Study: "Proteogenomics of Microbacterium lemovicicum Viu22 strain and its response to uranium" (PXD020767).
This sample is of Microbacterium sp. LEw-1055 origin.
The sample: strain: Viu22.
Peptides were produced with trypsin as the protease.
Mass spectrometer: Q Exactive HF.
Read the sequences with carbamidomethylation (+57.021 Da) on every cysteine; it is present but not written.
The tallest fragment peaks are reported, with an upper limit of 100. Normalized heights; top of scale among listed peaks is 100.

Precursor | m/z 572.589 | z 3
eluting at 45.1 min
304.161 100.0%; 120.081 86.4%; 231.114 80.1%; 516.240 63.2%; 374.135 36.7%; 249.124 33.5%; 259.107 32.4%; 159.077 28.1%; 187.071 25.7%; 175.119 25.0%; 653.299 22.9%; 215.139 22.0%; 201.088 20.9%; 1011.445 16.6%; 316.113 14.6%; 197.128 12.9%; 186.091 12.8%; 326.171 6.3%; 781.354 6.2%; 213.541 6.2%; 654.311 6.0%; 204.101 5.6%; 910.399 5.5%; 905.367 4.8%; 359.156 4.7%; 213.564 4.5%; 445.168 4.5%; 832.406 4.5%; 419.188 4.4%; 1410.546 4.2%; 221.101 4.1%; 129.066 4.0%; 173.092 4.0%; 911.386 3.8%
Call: EFDAEITEQHPDER, probability 99%
Elemental formula: C72H106N20O29
Theoretical neutral mass: 1714.7435 Da
Share of listed intensity explained: 79%
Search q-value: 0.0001
Neutral mass: 1714.745 Da
Residues the ladder does not order: E1-I6
Ions assigned: 120.081: immonium F, 159.077: internal-DA-28, 173.092: internal-AE-28, 175.119: y1, 187.071: internal-DA, 197.128: internal-IT-18, 201.088: internal-AE, 215.139: internal-IT, 249.124: a2, 259.107: b2-18, 304.161: y2, 316.113: internal-DAE, 359.156: internal-TEQ, 374.135: b3-18, 419.188: y3, 445.168: b4-18, 516.240: y4, 653.299: y5, 781.354: y6, 910.399: y7, 1011.445: y8